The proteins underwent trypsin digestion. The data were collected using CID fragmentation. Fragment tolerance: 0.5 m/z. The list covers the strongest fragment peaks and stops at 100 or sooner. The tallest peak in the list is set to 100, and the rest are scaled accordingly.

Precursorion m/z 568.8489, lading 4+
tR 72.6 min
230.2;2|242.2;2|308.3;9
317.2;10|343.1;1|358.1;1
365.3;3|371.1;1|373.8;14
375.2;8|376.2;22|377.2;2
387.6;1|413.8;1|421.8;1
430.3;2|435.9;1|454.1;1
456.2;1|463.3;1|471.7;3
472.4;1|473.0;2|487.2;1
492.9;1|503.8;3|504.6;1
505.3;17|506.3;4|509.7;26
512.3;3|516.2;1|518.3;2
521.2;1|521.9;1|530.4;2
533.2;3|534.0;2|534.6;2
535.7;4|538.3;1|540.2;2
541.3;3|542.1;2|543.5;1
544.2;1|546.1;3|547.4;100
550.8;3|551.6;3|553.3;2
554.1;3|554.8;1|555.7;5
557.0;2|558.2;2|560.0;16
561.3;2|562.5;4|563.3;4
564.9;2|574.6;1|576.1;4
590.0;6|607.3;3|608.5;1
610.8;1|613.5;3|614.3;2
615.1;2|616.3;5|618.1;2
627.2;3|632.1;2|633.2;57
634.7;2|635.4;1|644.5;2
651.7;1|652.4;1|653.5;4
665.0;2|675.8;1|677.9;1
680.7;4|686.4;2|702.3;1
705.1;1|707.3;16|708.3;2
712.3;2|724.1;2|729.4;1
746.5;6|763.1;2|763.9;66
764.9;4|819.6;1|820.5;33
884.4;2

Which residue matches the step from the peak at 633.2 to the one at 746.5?
The match is leucine or isoleucine (L/I): gap 113.3, residue mass 113.1.

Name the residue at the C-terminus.
K, lysine.

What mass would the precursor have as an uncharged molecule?
Neutral mass = 4 × (m/z − 1.00728) = 2271.366 Da.

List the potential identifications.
{"[TMT6plex]-K[TMT6plex]VEILENEIIQEK[TMT6plex]": "99%"}

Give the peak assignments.
- y1, 376.2
- y2, 505.3
- y3, 633.2
- y3^2, 317.2
- y4, 746.5
- y4^2, 373.8
- b8^2, 707.3
- b9^2, 763.9
- b10^2, 820.5
- y1 M+1, 377.2
- y2 M+1, 506.3

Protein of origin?
Girdin (Ccdc88a, Q5SNZ0), residues 506 to 518.

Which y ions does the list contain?
y1, y2, y3 and y4.